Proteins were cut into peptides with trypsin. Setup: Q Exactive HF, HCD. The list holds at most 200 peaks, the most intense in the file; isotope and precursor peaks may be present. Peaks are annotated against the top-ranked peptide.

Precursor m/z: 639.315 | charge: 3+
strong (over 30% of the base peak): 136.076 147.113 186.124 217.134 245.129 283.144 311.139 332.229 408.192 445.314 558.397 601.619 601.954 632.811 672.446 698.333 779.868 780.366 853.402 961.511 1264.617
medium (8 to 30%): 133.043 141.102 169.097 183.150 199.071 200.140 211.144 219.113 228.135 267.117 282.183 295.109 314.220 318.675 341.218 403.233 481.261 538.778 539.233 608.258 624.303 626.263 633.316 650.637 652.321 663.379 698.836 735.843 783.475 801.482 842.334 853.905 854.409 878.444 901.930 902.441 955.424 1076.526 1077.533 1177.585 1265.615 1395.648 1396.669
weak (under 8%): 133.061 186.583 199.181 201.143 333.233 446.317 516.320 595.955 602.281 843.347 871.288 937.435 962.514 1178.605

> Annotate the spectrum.
m/z 147.113: y1
m/z 332.229: y2
m/z 445.314: y3
m/z 558.397: y4
m/z 672.446: y5
m/z 801.482: y6
m/z 961.511: y7
m/z 481.261: y7 2+
m/z 1076.526: y8
m/z 538.778: y8 2+
m/z 1177.585: y9
m/z 1264.617: y10
m/z 632.811: y10 2+
m/z 1395.648: y11
m/z 698.333: y11 2+
m/z 779.868: y12 2+
m/z 853.402: y13 2+
m/z 901.930: y14 2+
m/z 601.619: y14 3+
m/z 211.144: b2
m/z 652.321: b5
m/z 955.424: b8
m/z 314.220: y2-H2O
m/z 783.475: y6-H2O
m/z 624.303: y10-NH3 2+
m/z 183.150: a2
m/z 200.140: int NL-CO
m/z 217.134: int PF-CO
m/z 228.135: int NL
m/z 245.129: int PF
m/z 267.117: int YM-CO
m/z 283.144: int FY-CO
m/z 295.109: int YM
m/z 311.139: int FY
m/z 341.218: int NLL
m/z 408.192: int PFY
m/z 539.233: int PFYM
m/z 626.263: int PFYMS
m/z 133.043: Imm-C(cam)
m/z 136.076: Imm-Y
m/z 201.143: int NL-CO isotope
m/z 333.233: y2 isotope
m/z 446.317: y3 isotope
m/z 601.954: y14 3+ isotope
m/z 633.316: y10 2+ isotope
m/z 698.836: y11 2+ isotope
m/z 780.366: y12 2+ isotope
m/z 853.905: y13 2+ isotope
m/z 854.409: y13 2+ 2nd isotope
m/z 962.514: y7 isotope
m/z 1077.533: y8 isotope
m/z 1265.615: y10 isotope

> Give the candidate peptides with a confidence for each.
IPFYMSTDC(+57.02)ENLLK(+57.02)K (confidence 85%); IPFYMSTDC(+57.02)ENLLKK(+57.02) (confidence 5%)
Same sequence; the site is what is uncertain.